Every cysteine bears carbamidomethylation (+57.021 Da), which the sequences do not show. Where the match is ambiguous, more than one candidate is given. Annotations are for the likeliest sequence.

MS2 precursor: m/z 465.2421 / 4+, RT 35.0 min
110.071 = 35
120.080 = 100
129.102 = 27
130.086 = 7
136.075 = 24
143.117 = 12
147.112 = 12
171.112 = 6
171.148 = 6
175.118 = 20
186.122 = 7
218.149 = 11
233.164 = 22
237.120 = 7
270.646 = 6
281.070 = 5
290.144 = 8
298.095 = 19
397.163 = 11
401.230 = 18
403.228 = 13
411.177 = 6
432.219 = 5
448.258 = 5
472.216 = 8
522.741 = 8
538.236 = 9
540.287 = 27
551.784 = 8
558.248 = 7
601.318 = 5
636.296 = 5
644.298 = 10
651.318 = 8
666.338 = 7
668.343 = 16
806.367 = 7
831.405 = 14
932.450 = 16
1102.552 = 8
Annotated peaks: 175.118 y1; 290.144 y2; 403.228 y3; 540.287 y4; 270.646 y4^2; 668.343 y5; 831.405 y6; 932.450 y7; 1102.552 y9; 551.784 y9^2; 601.318 y10^2; 558.248 b4; 651.318 y5-17; 233.164 a2; 143.117 internal-GI-28; 171.112 internal-GI; 298.095 internal-CH; 397.163 internal-CHV; 411.177 internal-ICH; 110.071 immonium H; 120.080 immonium F; 136.075 immonium Y
Matches:
- FICHVVGITYQHIDR, good
Mods: only the fixed ones; Monoisotopic mass: 1856.9356 Da; Share of listed intensity explained: 71%; Bonds covered: 10 of 14; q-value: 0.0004; Organism: Homo sapiens; Order not shown by the fragments: F1-H4, G7-I8

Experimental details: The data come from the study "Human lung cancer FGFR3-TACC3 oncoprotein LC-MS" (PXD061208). The sample was taken from Homo sapiens. Enzymatic digestion was performed using trypsin. Recorded with HCD fragmentation (instrument: Orbitrap Exploris 480).